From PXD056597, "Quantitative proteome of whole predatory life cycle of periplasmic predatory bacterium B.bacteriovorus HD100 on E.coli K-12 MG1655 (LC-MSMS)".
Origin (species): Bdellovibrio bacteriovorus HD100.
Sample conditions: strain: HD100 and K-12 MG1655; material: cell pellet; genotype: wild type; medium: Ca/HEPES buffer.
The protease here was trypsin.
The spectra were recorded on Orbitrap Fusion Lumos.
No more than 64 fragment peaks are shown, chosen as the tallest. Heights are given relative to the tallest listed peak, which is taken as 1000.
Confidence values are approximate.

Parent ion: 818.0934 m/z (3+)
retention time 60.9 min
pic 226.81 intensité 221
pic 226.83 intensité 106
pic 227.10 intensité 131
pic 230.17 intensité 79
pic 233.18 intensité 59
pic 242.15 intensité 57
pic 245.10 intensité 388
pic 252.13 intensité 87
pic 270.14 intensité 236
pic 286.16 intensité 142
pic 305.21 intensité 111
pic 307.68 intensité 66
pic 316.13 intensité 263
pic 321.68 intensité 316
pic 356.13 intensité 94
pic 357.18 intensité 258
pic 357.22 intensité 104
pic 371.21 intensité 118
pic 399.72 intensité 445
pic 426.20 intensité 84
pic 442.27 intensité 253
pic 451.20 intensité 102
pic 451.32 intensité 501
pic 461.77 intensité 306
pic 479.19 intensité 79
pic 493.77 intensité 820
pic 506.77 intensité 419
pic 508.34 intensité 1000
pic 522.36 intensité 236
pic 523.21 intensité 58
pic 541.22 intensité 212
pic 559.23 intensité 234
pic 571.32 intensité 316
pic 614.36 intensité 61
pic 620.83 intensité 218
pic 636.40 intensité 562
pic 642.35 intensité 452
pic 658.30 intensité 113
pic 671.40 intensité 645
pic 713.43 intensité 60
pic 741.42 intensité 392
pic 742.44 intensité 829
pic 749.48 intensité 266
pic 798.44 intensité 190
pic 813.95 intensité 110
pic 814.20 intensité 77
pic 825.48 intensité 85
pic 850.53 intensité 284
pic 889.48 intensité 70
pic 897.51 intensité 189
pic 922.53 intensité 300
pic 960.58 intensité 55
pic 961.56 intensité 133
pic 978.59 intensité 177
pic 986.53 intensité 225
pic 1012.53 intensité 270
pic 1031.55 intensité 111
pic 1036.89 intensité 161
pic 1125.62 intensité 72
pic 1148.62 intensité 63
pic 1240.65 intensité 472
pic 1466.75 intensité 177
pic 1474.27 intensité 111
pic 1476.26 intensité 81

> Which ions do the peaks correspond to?
451.32 y1+ | 508.34 y2+ | 671.40 y3+ | 742.44 y4+ | 889.48 y5+ | 986.53 y6+ | 493.77 y6++ | 442.27 b1+ | 571.32 b2+ | 286.16 b2++ | 642.35 b3+ | 321.68 b3++ | 741.42 b4+ | 371.21 b4++ | 798.44 b5+ | 399.72 b5++ | 897.51 b6+ | 1012.53 b7+ | 506.77 b7++ | 1125.62 b8+ | 1240.65 b9+ | 620.83 b9++ | 1466.75 b11+ | 825.48 y5-CH4SO+ | 922.53 y6-CH4SO+ | 461.77 y6-CH4SO++ | 1148.62 y8-CH4SO+ | 614.36 a3+ | 713.43 a4+ | 227.10 internal PE | 245.10 internal PM[+15.9949] | 316.13 internal PM[+15.9949]A | 357.18 internal EAVG | 479.19 internal PM[+15.9949]AY | 305.21 cleaved tag

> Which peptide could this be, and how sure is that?
[+304.2071]-HEAVGVDLDPEPM[+15.9949]AYGK[+304.2071] (very high)

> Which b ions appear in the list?
b1, b2, b3, b4, b5, b6, b7, b8, b9 and b11.

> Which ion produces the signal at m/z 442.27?
The peak at m/z 442.27 belongs to b1+, i.e. the first residue (H), charge 1+.

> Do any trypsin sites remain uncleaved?
No site was missed.

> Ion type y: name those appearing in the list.
y1, y2, y3, y4, y5 and y6.